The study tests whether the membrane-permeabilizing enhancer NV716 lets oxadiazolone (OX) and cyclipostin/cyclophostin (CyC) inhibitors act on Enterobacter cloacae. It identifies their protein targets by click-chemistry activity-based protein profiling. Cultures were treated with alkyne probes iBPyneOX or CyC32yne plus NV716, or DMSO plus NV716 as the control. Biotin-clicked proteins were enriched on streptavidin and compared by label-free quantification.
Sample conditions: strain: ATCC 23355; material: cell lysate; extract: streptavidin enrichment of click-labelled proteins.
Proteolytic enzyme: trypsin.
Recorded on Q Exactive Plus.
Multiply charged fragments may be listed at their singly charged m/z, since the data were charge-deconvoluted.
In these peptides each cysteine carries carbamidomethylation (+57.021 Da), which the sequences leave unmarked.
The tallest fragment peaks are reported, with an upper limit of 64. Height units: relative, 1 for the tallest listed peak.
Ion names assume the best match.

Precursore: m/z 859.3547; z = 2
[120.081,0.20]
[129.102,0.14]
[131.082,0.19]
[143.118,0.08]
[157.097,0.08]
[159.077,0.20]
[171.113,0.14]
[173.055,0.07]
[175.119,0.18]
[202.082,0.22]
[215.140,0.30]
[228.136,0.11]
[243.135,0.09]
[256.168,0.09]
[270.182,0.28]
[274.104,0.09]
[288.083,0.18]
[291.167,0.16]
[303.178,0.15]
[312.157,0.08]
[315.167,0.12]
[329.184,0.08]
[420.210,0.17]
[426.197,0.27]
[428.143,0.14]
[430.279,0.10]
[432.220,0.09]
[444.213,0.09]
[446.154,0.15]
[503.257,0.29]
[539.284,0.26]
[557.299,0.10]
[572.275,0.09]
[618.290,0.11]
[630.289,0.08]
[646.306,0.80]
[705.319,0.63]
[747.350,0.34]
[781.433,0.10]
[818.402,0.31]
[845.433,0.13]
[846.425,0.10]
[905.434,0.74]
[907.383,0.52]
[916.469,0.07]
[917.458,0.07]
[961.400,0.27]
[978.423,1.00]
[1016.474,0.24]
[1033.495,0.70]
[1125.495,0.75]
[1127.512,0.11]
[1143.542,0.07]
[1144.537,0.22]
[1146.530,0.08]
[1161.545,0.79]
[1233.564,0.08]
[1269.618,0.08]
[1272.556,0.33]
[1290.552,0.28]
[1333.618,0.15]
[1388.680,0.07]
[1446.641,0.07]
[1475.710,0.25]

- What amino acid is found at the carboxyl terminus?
  Lysine (K)

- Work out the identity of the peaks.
  120.081 immonium F | 129.102 y1-H2O | 131.082 a2 | 159.077 b2 | 274.104 b3 | 288.083 int(DGD) | 291.167 y3 | 420.210 y4 | 428.143 b5-H2O | 446.154 b5 | 646.306 y6 | 747.350 y7 | 907.383 y8 | 961.400 y9-NH3 | 978.423 y9 | 1125.495 y10 | 1272.556 y11

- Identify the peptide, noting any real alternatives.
  1. SADGDFFACTPEEGSK (confident)

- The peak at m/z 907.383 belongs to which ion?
  The signal at m/z 907.383 is annotated y8: the last 8 residues (CTPEEGSK), charge 1+.

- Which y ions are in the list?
  y3, y4, y6, y7, y8, y9, y10 and y11.

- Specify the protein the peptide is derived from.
  Quinone-dependent D-lactate dehydrogenase (dld, A0A7H8UG69), residues 414 to 429.